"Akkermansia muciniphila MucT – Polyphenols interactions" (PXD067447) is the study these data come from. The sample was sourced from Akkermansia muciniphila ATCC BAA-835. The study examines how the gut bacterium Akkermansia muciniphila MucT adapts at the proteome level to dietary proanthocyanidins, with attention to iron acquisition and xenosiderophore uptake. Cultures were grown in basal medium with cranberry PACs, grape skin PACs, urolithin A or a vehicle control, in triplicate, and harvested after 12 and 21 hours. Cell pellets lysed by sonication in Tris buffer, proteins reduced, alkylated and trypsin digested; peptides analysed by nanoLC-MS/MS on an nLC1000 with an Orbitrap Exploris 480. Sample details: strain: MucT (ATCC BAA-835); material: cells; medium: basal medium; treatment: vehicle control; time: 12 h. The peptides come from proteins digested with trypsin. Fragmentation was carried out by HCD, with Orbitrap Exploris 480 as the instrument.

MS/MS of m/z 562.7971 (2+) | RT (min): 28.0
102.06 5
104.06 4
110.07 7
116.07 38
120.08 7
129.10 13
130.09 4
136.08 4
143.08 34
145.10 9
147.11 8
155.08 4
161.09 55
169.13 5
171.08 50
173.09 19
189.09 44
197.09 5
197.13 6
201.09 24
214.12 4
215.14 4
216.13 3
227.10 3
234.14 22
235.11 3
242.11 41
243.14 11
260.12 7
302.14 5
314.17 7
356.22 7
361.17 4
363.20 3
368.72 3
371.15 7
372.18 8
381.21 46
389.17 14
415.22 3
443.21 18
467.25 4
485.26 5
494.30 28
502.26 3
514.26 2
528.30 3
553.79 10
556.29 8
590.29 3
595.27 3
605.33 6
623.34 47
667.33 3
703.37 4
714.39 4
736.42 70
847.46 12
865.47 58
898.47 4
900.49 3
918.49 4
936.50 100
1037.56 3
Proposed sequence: STAEIEIFSK
Certainty: confident, 99%
Intensity explained: 84%
Protein: Verru_Chthon cassette protein A (Amuc_0172, B2ULX2)
Location: 698-707
Residues the ladder does not order: none
Matched peaks:
mz,ion
147.11,y1
234.14,y2
381.21,y3
494.30,y4
623.34,y5
736.42,y6
368.72,y6++
865.47,y7
936.50,y8
1037.56,y9
189.09,b2
260.12,b3
389.17,b4
502.26,b5
129.10,y1-H2O
130.09,y1-NH3
216.13,y2-H2O
363.20,y3-H2O
605.33,y5-H2O
847.46,y7-H2O
918.49,y8-H2O
171.08,b2-H2O
242.11,b3-H2O
371.15,b4-H2O
161.09,a2
361.17,a4
553.79,p-H2O++
145.10,internal-TA-CO
155.08,internal-TA-H2O
173.09,internal-TA
201.09,internal-AE
215.14,internal-EI-CO
235.11,internal-FS
243.14,internal-EI
302.14,internal-TAE
314.17,internal-AEI
356.22,internal-IEI
372.18,internal-EIE
415.22,internal-TAEI
443.21,internal-AEIE
485.26,internal-EIEI
102.06,immonium E
120.08,immonium F